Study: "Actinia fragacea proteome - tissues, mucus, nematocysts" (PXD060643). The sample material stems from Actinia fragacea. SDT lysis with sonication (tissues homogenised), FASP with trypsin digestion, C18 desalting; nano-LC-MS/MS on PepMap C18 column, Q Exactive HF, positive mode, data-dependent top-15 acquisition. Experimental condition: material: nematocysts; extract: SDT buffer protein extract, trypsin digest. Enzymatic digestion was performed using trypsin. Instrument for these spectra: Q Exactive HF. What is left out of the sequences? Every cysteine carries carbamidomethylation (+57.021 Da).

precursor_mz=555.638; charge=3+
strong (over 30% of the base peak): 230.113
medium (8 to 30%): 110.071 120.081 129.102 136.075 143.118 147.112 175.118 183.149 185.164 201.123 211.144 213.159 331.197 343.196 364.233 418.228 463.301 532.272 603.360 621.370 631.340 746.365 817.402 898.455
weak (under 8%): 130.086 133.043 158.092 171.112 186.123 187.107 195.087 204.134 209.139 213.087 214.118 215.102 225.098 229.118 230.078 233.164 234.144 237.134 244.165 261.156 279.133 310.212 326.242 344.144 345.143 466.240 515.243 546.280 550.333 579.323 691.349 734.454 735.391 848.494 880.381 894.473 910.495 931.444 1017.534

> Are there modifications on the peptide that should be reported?
No, nothing to report.

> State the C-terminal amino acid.
K (lysine).

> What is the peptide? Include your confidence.
1. LIHVSALNADVNSPSK - 99%

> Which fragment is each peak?
110.07 = imm. H, 129.10 = y1-H2O+, 130.09 = y1-NH3+, 147.11 = y1+, 234.14 = y2+, 331.20 = y3+, 364.23 = b3+, 418.23 = y4+, 463.30 = b4+, 515.24 = y5-NH3+, 532.27 = y5+, 550.33 = b5+, 603.36 = b6-H2O+, 621.37 = b6+, 631.34 = y6+, 734.45 = b7+, 746.37 = y7+, 817.40 = y8+, 848.49 = b8+, 931.44 = y9+, 1017.53 = b10-NH3+

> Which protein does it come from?
NADH dehydrogenase [ubiquinone] 1 alpha subcomplex subunit 9, mitochondrial (LOC116308660, A0A6P8JF47, Actinia tenebrosa), residues 156 to 171.